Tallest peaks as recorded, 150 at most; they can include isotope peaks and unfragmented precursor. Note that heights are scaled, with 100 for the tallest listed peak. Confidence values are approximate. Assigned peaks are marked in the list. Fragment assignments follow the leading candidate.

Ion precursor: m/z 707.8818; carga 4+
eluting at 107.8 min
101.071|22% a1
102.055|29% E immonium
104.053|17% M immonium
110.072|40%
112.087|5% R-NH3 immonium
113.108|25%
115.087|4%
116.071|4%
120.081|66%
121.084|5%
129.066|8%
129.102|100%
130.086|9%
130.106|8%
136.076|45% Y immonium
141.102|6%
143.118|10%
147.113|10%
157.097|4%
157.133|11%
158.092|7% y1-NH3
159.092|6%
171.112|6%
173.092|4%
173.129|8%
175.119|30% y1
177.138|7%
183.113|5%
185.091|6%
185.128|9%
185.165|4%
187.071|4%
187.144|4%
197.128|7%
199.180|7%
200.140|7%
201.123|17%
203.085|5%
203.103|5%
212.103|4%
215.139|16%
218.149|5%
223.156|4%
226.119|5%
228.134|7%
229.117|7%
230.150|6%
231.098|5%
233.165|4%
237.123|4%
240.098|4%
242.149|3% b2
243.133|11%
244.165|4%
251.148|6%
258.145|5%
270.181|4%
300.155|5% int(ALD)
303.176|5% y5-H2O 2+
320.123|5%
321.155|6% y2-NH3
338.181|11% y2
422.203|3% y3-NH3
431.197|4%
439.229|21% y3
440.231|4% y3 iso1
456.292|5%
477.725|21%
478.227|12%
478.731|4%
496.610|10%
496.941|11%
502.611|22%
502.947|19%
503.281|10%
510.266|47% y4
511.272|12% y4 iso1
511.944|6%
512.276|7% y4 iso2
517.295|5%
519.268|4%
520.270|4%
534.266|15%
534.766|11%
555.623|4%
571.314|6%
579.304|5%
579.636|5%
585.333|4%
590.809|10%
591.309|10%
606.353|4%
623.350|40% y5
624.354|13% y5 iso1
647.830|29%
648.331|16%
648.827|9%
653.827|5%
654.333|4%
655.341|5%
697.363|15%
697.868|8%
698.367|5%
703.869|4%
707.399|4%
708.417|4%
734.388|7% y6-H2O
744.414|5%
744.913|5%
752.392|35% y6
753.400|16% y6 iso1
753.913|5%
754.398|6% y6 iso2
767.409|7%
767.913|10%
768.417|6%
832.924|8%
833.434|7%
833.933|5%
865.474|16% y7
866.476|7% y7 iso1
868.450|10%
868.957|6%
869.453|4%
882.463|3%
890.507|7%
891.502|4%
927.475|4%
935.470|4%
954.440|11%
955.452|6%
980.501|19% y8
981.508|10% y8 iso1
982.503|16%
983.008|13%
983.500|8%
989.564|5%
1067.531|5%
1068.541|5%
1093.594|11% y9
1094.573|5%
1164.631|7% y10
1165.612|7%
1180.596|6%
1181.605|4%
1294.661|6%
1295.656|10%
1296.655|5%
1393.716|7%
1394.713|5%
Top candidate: QLREYQELM(ox)NVKLALDIEIATYR at M+3
Est. probability: 85%
Alternative assignments: none of these - 15%
Cleavages seen: 11 of 22 | Observed mass: 2827.498 Da (M+3 peak) | Residues the ladder does not order: Q1-L2, R3-L13

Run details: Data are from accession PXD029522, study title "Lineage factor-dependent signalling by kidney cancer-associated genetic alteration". The sample was obtained from Homo sapiens. Conditions of this sample: material: cells; health: clear cell renal cell carcinoma; treatment: rabbit IgG control pull-down. The digesting enzyme was trypsin. Mass spectrometer Q Exactive, fragmentation HCD.